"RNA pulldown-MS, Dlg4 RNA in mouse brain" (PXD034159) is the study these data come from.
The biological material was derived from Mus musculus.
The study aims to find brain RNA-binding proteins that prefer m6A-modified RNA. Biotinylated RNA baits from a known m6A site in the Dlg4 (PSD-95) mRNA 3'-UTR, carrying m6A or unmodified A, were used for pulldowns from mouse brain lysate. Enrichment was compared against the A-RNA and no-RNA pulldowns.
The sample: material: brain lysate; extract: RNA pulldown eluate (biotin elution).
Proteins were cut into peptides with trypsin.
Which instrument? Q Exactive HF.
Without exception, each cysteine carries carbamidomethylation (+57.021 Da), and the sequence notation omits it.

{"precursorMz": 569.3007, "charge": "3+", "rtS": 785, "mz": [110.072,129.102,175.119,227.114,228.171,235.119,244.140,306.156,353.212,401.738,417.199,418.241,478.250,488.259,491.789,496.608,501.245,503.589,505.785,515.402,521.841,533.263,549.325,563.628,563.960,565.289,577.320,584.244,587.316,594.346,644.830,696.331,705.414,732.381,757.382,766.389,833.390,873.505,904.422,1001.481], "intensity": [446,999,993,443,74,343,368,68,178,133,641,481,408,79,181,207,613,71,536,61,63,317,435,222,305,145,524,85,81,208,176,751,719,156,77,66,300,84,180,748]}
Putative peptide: SRPHVKPAHYDKDR, probability 99%
Modified residues: none
Chemical formula: C74H116N26O21
Theoretical neutral mass: 1704.8808 Da
Matched intensity: 85%
Cleavages seen: 10 of 13
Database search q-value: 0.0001
Protein: tRNA-dihydrouridine(47) synthase [NAD(P)(+)]-like (Dus3l, Q91XI1)
Position in protein: 98-111
Precursor neutral mass: 1704.880 Da
Matched peaks: y1 = 175.119, y3 = 418.241, y4 = 533.263, y5 = 696.331, y6 = 833.390, y6^2+ = 417.199, y7 = 904.422, y8 = 1001.481, y8^2+ = 501.245, y9^2+ = 565.289, y12^3+ = 488.259, b2 = 244.140, b4 = 478.250, b5 = 577.320, b6 = 705.414, b6^2+ = 353.212, b7^2+ = 401.738, b8 = 873.505, b9^2+ = 505.785, b10^2+ = 587.316, b11^2+ = 644.830, b13^2+ = 766.389, b2-17 = 227.114, b13-18^2+ = 757.382, a5 = 549.325, precursor-17^3+ = 563.628, int. VK = 228.171, int. PH = 235.119, int. PAH = 306.156, int. PAHYD = 584.244, imm(H) = 110.072, precursor-17^3+ isotope = 563.960